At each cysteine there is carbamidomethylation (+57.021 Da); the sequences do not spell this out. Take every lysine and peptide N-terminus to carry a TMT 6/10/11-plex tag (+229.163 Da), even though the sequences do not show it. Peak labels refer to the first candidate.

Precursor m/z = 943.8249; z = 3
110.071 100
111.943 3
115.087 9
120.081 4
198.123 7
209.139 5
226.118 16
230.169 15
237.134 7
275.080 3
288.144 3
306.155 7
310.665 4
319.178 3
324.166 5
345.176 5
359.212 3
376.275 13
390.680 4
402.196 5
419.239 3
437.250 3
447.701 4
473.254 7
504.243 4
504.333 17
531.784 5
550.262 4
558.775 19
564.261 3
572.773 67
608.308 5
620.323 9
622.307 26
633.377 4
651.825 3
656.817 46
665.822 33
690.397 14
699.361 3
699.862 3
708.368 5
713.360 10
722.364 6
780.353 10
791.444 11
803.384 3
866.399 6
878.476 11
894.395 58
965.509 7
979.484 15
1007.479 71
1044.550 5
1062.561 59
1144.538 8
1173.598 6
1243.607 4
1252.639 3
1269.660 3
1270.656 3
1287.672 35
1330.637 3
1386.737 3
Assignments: 376.275 (y1), 504.333 (y2), 633.377 (y3), 690.397 (y4), 791.444 (y5), 878.476 (y6), 965.509 (y7), 1062.561 (y8), 531.784 (y8 2+), 1287.672 (y10), 1386.737 (y11), 359.212 (b1), 473.254 (b2), 620.323 (b3), 780.353 (b4), 894.395 (b5), 1007.479 (b6), 1144.538 (b7), 572.773 (b7 2+), 1243.607 (b8), 622.307 (b8 2+), 1330.637 (b9), 665.822 (b9 2+), 722.364 (b10 2+), 1044.550 (y8-H2O), 1173.598 (y9-NH3), 1269.660 (y10-H2O), 1270.656 (y10-NH3), 564.261 (b7-NH3 2+), 656.817 (b9-H2O 2+), 713.360 (b10-H2O 2+), 866.399 (a5), 979.484 (a6), 198.123 (internal PQ-CO), 209.139 (internal HV-CO), 226.118 (internal PQ), 237.134 (internal HV), 275.080 (internal CN), 306.155 (internal HVS-H2O), 324.166 (internal HVS), 437.250 (internal IHVS), 110.071 (imm H), 120.081 (imm F), 230.169 (cleaved tag)
ID: ENFCNIHVSLVPQPSSTGEQK
P(correct): 0.99
Calculated mass: 2828.4533 Da; Precursor error: -0.1 ppm; Intensity explained: 89%; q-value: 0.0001; Protein match: CTP synthase 1 (CTPS1, P17812); Residues: 173-193; Measured neutral mass: 2828.453 Da

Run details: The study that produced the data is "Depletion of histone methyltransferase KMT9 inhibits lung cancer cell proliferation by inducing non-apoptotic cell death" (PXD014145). Sample origin: Homo sapiens. Conditions of this sample: strain: A549; material: cells; time: 3 days after transfection; medium: DMEM with 10% fetal calf serum; mixed conditions: siControl and siKMT9alpha knock-down, 4 replicates each. Peptides were produced with trypsin as the protease. The peptide ions were fragmented by HCD; the mass spectrometer was Q Exactive.